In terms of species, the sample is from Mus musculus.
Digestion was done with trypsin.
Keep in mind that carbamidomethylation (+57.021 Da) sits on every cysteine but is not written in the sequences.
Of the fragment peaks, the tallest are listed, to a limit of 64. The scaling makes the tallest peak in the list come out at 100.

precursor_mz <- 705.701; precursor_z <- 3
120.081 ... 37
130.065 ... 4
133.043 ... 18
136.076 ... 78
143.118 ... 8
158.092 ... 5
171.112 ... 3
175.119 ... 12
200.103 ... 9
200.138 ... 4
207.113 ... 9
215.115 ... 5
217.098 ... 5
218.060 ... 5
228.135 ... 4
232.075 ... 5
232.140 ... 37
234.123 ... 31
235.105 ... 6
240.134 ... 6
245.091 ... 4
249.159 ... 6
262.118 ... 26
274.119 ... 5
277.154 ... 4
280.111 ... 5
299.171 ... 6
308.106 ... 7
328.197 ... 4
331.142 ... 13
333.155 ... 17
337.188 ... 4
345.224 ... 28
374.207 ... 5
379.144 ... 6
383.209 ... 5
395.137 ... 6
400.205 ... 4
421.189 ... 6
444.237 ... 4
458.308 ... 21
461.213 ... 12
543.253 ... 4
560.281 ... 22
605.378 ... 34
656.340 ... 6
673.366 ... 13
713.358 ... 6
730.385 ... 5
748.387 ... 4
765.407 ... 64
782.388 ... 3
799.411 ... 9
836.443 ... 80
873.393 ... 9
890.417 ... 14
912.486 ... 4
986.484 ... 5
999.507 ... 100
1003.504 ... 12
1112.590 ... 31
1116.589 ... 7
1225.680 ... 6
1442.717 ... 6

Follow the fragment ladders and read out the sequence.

Charge 3+ and m/z 705.701 put the neutral mass of the precursor at 2114.081 Da.

y series (read from the C-terminus; start 19.018, water plus a proton):
y1 175.119: +156.101 = R
y2 232.140: +57.021 = G
y3 345.224: +113.084 = L/I
y4 458.308: +113.084 = L/I
y5 605.378: +147.070 = F
y6 765.407: +160.029 = C(+57.02)
y7 836.443: +71.036 = A
y8 999.507: +163.064 = Y
y9 1112.590: +113.083 = L/I
y10 1225.680: +113.090 = L/I
y12 1442.717: +217.037 = perhaps C(+57.02) + G (order unknown)
Step from the last y ion to MH+: 672.37 = a stretch that the mass alone does not identify

b series, read from the N-terminus, beginning at a proton (1.007):
b2 262.118: +261.111 = perhaps F + N (order unknown)
b3 333.155: +71.037 = A
b4 461.213: +128.058 = Q
b5 560.281: +99.068 = V
b6 673.366: +113.085 = L/I
b7 730.385: +57.019 = G
b8 890.417: +160.032 = C(+57.02)
b9 1003.504: +113.087 = L/I
b10 1116.589: +113.085 = L/I

Combined: <261.111>AQVLGCLLYACFLLGR. These steps give only the mass of each gap. L stands for leucine or isoleucine, which have the same mass.

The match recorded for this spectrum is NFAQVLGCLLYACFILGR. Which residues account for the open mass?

- NF: calculated 261.111, observed 261.111
Total: 2114.081 Da calculated, 2114.081 Da from the precursor.

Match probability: 0.99
Explained peaks: 120.081 [imm(F)] | 133.043 [imm(C(cam))] | 136.076 [imm(Y)] | 143.118 [internal-LG-CO] | 158.092 [y1-NH3] | 171.112 [internal-LG] | 175.119 [y1] | 200.103 [internal-AQ] | 200.138 [internal-QV-CO] | 207.113 [internal-YA-CO] | 215.115 [y2-NH3] | 218.060 [internal-GC] | 228.135 [internal-QV] | 232.075 [internal-AC] | 232.140 [y2] | 234.123 [a2] | 235.105 [internal-YA] | 245.091 [b2-NH3] | 249.159 [internal-LY-CO] | 262.118 [b2] | 277.154 [internal-LY] | 280.111 [internal-CF-CO] | 299.171 [internal-AQV] | 308.106 [internal-CF] | 328.197 [y3-NH3] | 331.142 [internal-LGC] | 333.155 [b3] | 345.224 [y3] | 379.144 [internal-ACF] | 383.209 [y6 2+] | 395.137 [internal-YAC] | 421.189 [internal-CFI] | 458.308 [y4] | 461.213 [b4] | 543.253 [b5-NH3] | 560.281 [b5] | 605.378 [y5] | 656.340 [b6-NH3] | 673.366 [b6] | 713.358 [b7-NH3] | 730.385 [b7] | 748.387 [y6-NH3] | 765.407 [y6] | 836.443 [y7] | 873.393 [b8-NH3] | 890.417 [b8] | 986.484 [b9-NH3] | 999.507 [y8] | 1003.504 [b9] | 1112.590 [y9] | 1116.589 [b10] | 1225.680 [y10] | 1442.717 [y12]